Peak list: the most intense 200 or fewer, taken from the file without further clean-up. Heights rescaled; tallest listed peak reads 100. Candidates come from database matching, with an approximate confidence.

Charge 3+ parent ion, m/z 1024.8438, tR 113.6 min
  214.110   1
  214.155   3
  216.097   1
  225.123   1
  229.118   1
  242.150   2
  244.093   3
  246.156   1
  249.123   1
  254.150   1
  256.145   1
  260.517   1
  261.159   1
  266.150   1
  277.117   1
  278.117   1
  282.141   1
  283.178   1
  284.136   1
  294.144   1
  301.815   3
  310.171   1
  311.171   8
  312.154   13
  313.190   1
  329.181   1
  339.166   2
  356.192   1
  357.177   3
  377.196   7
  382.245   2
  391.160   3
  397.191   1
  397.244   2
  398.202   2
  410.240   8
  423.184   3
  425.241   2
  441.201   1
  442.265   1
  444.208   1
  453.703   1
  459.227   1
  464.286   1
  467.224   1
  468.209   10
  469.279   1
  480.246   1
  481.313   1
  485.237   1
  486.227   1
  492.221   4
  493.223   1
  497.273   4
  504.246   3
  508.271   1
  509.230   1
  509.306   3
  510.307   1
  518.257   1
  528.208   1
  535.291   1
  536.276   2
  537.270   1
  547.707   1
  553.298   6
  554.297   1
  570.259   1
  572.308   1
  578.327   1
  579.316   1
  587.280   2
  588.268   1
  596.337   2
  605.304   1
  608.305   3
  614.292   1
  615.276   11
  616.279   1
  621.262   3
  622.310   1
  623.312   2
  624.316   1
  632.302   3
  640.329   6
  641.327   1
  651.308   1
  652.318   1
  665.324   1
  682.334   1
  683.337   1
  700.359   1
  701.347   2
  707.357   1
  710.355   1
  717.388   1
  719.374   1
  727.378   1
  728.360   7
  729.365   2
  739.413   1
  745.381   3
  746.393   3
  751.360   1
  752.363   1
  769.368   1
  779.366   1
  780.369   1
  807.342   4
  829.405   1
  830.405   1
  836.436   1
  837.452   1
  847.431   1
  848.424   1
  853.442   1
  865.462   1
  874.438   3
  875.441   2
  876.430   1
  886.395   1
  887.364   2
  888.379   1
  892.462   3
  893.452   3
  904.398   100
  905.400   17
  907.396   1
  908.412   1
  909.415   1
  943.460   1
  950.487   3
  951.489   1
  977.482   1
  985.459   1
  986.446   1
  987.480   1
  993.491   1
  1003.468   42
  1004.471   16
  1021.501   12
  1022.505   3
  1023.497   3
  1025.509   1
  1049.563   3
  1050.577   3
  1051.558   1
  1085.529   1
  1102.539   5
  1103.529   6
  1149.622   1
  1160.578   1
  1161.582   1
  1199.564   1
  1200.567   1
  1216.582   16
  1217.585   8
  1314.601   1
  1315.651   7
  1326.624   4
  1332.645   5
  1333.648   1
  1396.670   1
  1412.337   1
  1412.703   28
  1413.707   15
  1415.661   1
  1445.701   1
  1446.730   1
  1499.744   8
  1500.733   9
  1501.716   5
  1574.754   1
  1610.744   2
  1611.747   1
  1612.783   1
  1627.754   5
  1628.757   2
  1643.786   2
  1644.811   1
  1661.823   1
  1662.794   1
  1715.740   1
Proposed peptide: QIGGEFLFEPVDIQSPVNVVPWEDMAR
Confidence: near certain
Mods: none
Monoisotopic mass: 3071.5063 Da
Precursor mass error: +1.1 ppm
Matched intensity: 76%
Protein match: FmHP protein (SMACR_07840, A0A8S8ZLP4)
Protein's organism: Sordaria macrospora
Observed mass: 3071.510 Da
Matched peaks:
904.398  y7
1003.468  y8
1412.703  y12
905.400  y7 isotope
1216.582  y10
1004.471  y8 isotope
1413.707  y12 isotope
312.154  int. PVD
1021.501  b9
615.276  b6-NH3
468.209  b5-NH3
1499.744  y13
1217.585  y10 isotope
410.240  int. PVNV
311.171  int. PVN
1315.651  y11
377.196  y3
728.360  b7-NH3
553.298  int. PVDIQ
640.329  int. PVDIQS
1102.539  y9
1332.645  b12
807.342  y6
492.221  y4
214.155  a2
1022.505  b9 isotope
244.093  int. GGE
632.302  b6
874.438  b8-H2O
745.381  b7
892.462  b8
357.177  int. DIQ
391.160  int. GGEF
621.262  y5
509.306  int. PVNVV
425.241  int. PVDI
887.364  y7-NH3
242.150  b2
398.202  int. SPVN
875.441  b8-H2O isotope
729.365  b7-NH3 isotope
1643.786  b15-NH3
1610.744  y14-NH3
339.166  b4-NH3
485.237  b5
216.097  int. QS
467.224  b5-H2O
329.181  int. IQS
1333.648  b12 isotope
1199.564  y10-NH3
277.117  int. EF
986.446  y8-NH3
554.297  int. PVDIQ isotope
614.292  b6-H2O
528.208  int. PWED
727.378  b7-H2O
261.159  int. FL
886.395  y7-H2O
985.459  y8-H2O
444.208  int. DIQS
225.123  b2-NH3
356.192  b4
229.118  int. DI
616.279  b6-NH3 isotope
537.270  int. EFLF
282.141  b3-NH3
641.327  int. PVDIQS isotope
1200.567  y10-NH3 isotope
1611.747  y14-NH3 isotope
441.201  int. EPVD
249.123  int. EF-CO
246.156  y2
278.117  int. EF isotope
510.307  int. PVNVV isotope
493.223  y4 isotope

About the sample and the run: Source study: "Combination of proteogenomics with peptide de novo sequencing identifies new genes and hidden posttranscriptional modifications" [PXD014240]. Sampled organism(s): Sordaria macrospora. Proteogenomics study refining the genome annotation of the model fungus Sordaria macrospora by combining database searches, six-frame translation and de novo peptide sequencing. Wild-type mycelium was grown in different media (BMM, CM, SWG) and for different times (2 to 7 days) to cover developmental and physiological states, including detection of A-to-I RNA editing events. Sample details: strain: R19027 (wild type); genotype: wild type; genome: PRJNA391581; material: mycelium; time: 7 days; medium: BMM liquid medium; method: trypsin digestion, pH 8. Peptides were produced with trypsin as the protease.